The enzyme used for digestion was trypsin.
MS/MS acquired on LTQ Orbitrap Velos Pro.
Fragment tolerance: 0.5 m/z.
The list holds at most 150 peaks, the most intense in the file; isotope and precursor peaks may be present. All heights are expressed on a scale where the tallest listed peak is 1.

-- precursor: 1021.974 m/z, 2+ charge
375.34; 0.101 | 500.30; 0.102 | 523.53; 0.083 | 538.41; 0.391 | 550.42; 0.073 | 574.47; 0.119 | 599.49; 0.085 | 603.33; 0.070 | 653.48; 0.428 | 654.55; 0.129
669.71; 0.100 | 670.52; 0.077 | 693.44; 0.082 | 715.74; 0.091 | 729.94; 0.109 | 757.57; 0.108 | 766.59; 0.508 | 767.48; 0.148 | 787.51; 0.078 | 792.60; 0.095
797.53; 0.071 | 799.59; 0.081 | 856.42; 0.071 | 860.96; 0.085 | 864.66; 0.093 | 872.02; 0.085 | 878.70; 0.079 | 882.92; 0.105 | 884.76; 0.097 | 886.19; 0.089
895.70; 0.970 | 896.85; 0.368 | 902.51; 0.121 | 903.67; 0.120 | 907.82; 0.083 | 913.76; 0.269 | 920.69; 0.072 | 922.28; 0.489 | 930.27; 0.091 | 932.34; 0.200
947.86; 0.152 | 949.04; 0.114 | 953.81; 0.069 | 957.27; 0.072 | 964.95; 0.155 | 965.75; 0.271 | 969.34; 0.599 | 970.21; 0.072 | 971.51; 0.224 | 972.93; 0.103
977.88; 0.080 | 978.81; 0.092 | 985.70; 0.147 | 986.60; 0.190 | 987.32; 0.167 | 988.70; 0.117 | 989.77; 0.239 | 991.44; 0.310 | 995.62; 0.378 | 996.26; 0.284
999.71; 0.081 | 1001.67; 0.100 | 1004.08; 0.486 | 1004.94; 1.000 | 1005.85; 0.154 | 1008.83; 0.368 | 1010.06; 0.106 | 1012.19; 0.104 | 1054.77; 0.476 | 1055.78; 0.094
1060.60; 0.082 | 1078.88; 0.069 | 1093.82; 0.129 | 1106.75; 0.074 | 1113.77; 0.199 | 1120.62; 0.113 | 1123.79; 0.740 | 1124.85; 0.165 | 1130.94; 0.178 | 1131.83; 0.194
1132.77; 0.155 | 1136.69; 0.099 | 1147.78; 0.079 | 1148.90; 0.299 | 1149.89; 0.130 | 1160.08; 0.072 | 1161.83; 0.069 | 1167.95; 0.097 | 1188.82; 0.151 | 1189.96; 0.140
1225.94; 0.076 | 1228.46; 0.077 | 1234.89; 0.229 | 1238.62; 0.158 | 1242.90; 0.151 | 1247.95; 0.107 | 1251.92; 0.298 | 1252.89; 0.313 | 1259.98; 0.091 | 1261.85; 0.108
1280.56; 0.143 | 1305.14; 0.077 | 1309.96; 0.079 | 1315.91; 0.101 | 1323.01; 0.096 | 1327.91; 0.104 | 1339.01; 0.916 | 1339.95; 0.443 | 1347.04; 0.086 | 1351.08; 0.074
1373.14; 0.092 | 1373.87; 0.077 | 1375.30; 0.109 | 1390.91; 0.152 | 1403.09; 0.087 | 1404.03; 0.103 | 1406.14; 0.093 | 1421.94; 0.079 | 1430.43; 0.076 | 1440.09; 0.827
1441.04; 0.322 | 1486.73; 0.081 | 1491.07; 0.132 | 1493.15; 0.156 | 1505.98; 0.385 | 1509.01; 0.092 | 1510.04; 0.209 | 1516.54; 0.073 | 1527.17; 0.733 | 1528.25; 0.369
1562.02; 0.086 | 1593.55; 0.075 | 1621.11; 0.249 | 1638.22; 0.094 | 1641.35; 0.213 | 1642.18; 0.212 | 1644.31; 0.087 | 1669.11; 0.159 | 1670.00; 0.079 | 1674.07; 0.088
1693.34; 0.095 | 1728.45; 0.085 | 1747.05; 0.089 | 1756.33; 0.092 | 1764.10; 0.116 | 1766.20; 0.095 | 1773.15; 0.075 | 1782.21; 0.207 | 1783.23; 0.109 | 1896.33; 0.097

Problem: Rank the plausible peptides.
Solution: {"ISSDNSTSQDIELDYIDK": "99%"}

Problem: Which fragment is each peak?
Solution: 375.34 -> y3 or a4 | 538.41 -> y4 | 653.48 -> y5 | 654.55 -> y5 M+1 | 766.59 -> y6 | 767.48 -> y6 M+1 | 792.60 -> b8 | 895.70 -> y7 | 896.85 -> y7 M+1 | 920.69 -> b9 | 922.28 -> y16++ | 965.75 -> y17++ | 1008.83 -> y8 | 1106.75 -> y9-NH3 | 1123.79 -> y9 | 1124.85 -> y9 M+1 | 1131.83 -> b11-NH3 | 1132.77 -> b11-NH3 M+1 | 1148.90 -> b11 | 1149.89 -> b11 M+1 | 1234.89 -> y10-NH3 | 1251.92 -> y10 | 1339.01 -> y11 | 1339.95 -> y11 M+1 | 1373.87 -> b13-NH3 | 1390.91 -> b13 | 1421.94 -> y12-H2O | 1440.09 -> y12 | 1441.04 -> y12 M+1 | 1505.98 -> b14 | 1509.01 -> y13-H2O | 1527.17 -> y13 | 1528.25 -> y13 M+1 | 1669.11 -> b15 | 1670.00 -> b15 M+1 | 1764.10 -> b16-H2O | 1782.21 -> b16 | 1783.23 -> b16 M+1

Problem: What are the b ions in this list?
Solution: b8, b9, b11, b13, b14, b15 and b16.

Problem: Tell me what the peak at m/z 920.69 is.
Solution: Ion: b9. m/z: 920.69. Corresponds to the first 9 residues (ISSDNSTSQ), charge 1+.

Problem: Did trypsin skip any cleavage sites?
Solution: No.

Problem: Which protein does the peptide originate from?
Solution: Export membrane family protein (TS59_0520, A0AAE2EIW3, Mycoplasma mycoides), residues 382 to 399.